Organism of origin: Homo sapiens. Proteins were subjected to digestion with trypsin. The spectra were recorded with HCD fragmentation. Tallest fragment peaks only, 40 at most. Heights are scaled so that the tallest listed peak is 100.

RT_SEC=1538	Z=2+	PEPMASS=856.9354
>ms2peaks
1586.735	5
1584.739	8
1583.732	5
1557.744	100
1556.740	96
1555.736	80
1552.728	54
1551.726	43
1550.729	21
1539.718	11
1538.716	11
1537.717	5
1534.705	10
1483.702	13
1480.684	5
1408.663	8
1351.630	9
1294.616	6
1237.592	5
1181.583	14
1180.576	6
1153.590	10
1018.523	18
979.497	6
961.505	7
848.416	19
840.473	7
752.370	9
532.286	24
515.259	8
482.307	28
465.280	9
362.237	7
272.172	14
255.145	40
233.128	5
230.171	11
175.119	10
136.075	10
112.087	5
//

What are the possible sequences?
- (+304.21)-GGGGGGSGGIGYPYPR - high

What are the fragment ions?
112.087 imm R-17 | 136.075 imm Y | 175.119 y1 | 255.145 y2-17 | 272.172 y2 | 362.237 b1 | 515.259 y4-17 | 532.286 y4 | 752.370 y6 | 848.416 b9 | 961.505 b10 | 979.497 y9 | 1018.523 b11 | 1153.590 a12 | 1180.576 y12 | 1181.583 b12 | 1237.592 y13 | 1294.616 y14 | 1351.630 y15

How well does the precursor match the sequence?
Theoretical m/z = 856.9374, thus error = -2.3 ppm.

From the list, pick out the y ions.
y1, y2, y4, y6, y9, y12, y13, y14 and y15.